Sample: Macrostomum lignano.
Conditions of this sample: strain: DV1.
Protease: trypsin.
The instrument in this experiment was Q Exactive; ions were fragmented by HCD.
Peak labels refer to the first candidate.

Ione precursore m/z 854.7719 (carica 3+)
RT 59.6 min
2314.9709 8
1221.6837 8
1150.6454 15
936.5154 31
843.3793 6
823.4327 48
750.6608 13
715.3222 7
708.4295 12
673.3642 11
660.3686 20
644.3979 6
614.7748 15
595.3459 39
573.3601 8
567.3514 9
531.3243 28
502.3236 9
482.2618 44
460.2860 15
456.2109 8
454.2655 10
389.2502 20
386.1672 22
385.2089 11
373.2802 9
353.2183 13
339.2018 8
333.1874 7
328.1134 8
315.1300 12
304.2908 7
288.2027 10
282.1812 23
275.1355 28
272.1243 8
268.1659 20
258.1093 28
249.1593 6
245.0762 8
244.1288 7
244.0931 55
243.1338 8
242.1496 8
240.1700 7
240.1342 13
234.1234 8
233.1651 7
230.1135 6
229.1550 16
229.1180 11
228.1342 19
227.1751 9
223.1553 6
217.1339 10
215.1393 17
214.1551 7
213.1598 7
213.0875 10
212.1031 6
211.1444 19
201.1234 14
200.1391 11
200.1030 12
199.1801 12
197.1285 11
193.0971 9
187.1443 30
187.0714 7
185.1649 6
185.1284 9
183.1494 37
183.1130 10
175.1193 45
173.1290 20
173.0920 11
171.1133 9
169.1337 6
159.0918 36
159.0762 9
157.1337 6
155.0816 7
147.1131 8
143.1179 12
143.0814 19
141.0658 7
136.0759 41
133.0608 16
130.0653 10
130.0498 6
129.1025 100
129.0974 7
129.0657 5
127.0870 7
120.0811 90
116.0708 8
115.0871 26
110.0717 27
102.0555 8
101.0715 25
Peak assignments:
  101.0715 imm. Q
  102.0555 imm. E
  115.0871 a2
  136.0759 imm. Y
  143.0814 b2
  175.1193 y1
  230.1135 a3
  244.1288 int(AAT)
  258.1093 b3
  272.1243 int(EAA)
  288.2027 y2
  315.1300 int(ADQ)
  328.1134 int(PDD)
  386.1672 b4
  389.2502 y3
  456.2109 int(PDDK)
  460.2860 y4
  531.3243 y5
  614.7748 b12^2
  660.3686 y6
  823.4327 y7
  936.5154 y8
  1150.6454 y10
  1221.6837 y11
Interpretation: AADQPDDKSTAQLATILYEAATLR
Certainty: confident, 99%
Monoisotopic mass: 2561.2973 Da
Precursor error: -1.3 ppm
Bond coverage: 14 of 23
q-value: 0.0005
Order not fixed by the main ion series: P5-Q12, T15-I16